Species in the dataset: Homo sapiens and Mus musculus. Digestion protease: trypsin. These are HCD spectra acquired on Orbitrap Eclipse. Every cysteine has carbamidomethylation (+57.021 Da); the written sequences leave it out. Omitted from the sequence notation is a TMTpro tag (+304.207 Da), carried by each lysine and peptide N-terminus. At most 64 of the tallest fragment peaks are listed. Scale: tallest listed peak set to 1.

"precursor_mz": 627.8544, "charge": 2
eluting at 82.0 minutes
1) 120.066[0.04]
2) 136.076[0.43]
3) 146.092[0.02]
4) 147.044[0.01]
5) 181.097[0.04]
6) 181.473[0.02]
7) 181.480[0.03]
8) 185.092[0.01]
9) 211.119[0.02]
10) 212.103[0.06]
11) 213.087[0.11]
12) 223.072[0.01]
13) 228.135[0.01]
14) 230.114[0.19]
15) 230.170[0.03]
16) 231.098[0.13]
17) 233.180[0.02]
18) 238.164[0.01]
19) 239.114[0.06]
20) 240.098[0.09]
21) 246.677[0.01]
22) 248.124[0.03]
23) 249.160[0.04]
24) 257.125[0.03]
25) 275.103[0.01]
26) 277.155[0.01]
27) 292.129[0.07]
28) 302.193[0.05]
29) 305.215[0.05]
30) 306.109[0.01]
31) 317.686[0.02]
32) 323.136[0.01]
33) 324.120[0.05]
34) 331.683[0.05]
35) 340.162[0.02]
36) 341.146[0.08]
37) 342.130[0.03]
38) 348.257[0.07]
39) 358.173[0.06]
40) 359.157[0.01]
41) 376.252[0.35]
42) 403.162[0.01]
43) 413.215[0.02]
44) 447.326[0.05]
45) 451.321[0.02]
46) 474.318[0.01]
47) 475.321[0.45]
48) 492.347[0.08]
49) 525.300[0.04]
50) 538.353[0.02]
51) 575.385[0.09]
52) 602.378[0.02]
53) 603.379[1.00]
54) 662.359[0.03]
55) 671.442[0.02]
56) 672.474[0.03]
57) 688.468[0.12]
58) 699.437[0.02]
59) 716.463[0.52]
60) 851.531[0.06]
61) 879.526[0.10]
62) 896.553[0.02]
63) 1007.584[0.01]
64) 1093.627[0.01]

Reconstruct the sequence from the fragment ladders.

The precursor at m/z 627.8544, charge 2+, has a neutral mass of 1253.694 Da.

Series: b; read from: N-terminus; start: a proton (1.007):
b1 376.252: +375.245 = A with the terminal +304.21
b2 475.321: +99.069 = V
b3 603.379: +128.058 = Q
b4 716.463: +113.084 = L/I
b5 879.526: +163.063 = Y
b6 1007.584: +128.058 = Q
(MH+ - H2O) less the final b ion: 229.11 = a mass that would fit Q + T

From these steps alone: AVQLYQ(229.11 Da). L = Leu or Ile.

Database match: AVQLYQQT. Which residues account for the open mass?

229.11 Da is QT, whose residues add up to 229.106.
Its calculated mass is 1253.694 Da, and the precursor gives 1253.694.

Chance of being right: 0.99
Fragment assignments:
120.066	y_1
136.076	immonium Y
228.135	internal-VQ
230.114	y_2-H2O
231.098	y_2-NH3
248.124	y_2
249.160	internal-LY-CO
257.125	internal-QQ
277.155	internal-LY
292.129	internal-YQ
305.215	whole tag
348.257	a_1
358.173	y_3-H2O
359.157	y_3-NH3
376.252	b_1
447.326	a_2
475.321	b_2
575.385	a_3
603.379	b_3
688.468	a_4
699.437	b_4-NH3
716.463	b_4
851.531	a_5
879.526	b_5
1007.584	b_6